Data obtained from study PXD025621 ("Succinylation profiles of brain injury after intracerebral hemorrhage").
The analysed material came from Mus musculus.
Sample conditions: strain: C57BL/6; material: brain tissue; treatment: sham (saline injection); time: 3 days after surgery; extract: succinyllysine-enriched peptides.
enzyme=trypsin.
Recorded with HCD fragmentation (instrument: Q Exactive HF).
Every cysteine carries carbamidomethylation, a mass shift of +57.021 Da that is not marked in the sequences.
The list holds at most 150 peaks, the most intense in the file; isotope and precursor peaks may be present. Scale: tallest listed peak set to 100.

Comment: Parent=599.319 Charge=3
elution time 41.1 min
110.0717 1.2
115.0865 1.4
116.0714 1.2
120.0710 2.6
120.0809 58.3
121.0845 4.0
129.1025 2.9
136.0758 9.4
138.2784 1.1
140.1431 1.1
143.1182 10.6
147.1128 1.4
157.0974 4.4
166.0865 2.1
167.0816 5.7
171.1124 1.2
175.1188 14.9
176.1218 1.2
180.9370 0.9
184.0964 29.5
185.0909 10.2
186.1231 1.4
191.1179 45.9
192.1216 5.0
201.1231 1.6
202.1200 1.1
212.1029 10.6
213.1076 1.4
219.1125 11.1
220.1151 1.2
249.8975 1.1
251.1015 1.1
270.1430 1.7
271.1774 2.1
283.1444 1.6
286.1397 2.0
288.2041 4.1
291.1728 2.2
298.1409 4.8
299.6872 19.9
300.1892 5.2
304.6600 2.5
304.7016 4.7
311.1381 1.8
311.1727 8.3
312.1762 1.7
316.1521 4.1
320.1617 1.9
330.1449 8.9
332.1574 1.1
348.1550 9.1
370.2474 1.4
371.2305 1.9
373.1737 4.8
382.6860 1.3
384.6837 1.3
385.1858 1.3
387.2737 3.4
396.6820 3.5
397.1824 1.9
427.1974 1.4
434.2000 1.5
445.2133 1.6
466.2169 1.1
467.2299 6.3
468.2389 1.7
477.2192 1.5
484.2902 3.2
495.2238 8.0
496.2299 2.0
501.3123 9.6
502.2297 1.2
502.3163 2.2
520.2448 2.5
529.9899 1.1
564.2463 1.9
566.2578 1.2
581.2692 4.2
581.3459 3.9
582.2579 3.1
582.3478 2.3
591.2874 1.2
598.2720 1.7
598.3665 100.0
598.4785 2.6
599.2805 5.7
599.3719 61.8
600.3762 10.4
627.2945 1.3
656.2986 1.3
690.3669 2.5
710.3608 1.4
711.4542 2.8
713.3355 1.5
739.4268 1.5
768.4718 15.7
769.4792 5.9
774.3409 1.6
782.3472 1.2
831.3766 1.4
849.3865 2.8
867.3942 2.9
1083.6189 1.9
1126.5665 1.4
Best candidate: AFPSYFSK(+100.02)GIPNVLR [0.99]
Intensity explained: 54%; Bonds covered: 10 of 14; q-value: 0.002; Protein: Cytochrome b-c1 complex subunit 8 (Uqcrq, Q9CQ69); Species: Mus musculus; Residues the ladder does not order: A1-F2, P3-Y5, S7-K8
Marked peaks:
175.1188: y1
288.2041: y2
387.2737: y3
501.3123: y4
299.6872: y5^2+
711.4542: y6
768.4718: y7
1083.6189: y9
219.1125: b2
566.2578: b5
713.3355: b6
271.1774: y2-17
370.2474: y3-17
484.2902: y4-17
581.3459: y5-17
291.1728: y5-17^2+
782.3472: b7-18
591.2874: b10-17^2+
191.1179: a2
143.1182: int. GI-28
157.0974: int. PS-28
167.0816: int. PS-18
171.1124: int. GI
185.0909: int. PS
212.1029: int. PN
251.1015: int. SY
283.1444: int. YF-28
286.1397: int. K(+100.02)G
298.1409: int. SK(+100.02)-18
311.1381: int. YF
311.1727: int. PNV
316.1521: int. SK(+100.02)
330.1449: int. PSY-18
348.1550: int. PSY
373.1737: int. SK(+100.02)G
495.2238: int. FPSY
582.2579: int. PSYFS
120.0809: immonium F
136.0758: immonium Y
121.0845: immonium F isotope
176.1218: y1 isotope
192.1216: a2 isotope
213.1076: int. PN isotope
220.1151: b2 isotope
300.1892: y5^2+ isotope
312.1762: int. PNV isotope
496.2299: int. FPSY isotope
502.3163: y4 isotope
582.3478: y5-17 isotope
769.4792: y7 isotope